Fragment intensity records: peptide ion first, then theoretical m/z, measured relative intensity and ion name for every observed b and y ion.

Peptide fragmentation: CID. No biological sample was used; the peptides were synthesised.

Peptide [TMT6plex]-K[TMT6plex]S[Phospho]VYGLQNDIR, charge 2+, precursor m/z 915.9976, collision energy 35
288.203	75	y2
323.169	1	y5++
403.230	3	y3
489.754	2	y8++
517.273	24	y4
537.293	1	b5++
539.288	3	y9++
587.428	35	b1
593.836	4	b6++
622.787	4	y10++
645.331	9	y5
657.865	19	b7++
714.886	9	b8++
754.426	6	b2
758.416	20	y6
772.400	6	b9++
815.437	46	y7
828.942	26	b10++
853.495	35	b3
978.500	29	y8
1016.558	31	b4
1073.580	3	b5
1077.569	40	y9
1186.664	15	b6
1244.567	10	y10
1314.722	7	b7
1428.765	7	b8
1543.792	100	b9
1656.876	12	b10

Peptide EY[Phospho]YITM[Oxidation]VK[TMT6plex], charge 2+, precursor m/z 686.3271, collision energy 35
362.217	4	y4++
373.080	7	b2
376.276	100	y1
418.759	1	y5++
475.344	86	y2
500.291	11	y6++
536.143	10	b3
621.806	11	y7++
622.380	57	y3
649.227	24	b4
723.427	92	y4
750.275	6	b5
836.511	21	y5
897.310	23	b6
996.378	36	b7
999.575	17	y6

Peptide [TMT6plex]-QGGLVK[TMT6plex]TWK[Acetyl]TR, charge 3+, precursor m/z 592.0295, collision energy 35
175.119	5	y1
276.167	3	y2
358.229	20	b1
415.250	6	b2
446.272	6	y3
472.272	10	b3
521.345	32	b6++
545.832	17	y6++
571.869	43	b7++
585.356	15	b4
632.352	12	y4
651.908	9	y8++
664.908	33	b8++
680.419	11	y9++
684.424	12	b5
708.930	100	y10++
733.399	16	y5
749.961	61	b9++
800.485	71	b10++
1090.657	4	y6
1189.725	2	y7
1416.852	1	y10

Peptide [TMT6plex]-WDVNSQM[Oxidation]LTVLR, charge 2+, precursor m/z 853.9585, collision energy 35
288.203	2	y2
387.271	4	y3
416.250	19	b1
488.319	6	y4
531.276	100	b2
601.403	6	y5
630.345	20	b3
744.388	17	b4
748.439	3	y6
831.420	16	b5
876.497	2	y7
959.478	18	b6
963.529	8	y8
1077.572	19	y9
1106.514	6	b7
1176.641	48	y10
1219.598	5	b8
1291.667	18	y11
1320.646	4	b9
1419.714	4	b10
1532.798	9	b11

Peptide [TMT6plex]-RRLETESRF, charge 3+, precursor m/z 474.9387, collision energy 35
271.690	20	b2++
328.232	20	b3++
386.271	40	b1
392.753	70	b4++
409.219	70	y3
443.277	30	b5++
507.798	100	b6++
519.272	20	y8++
542.372	20	b2
551.314	20	b7++
639.310	30	y5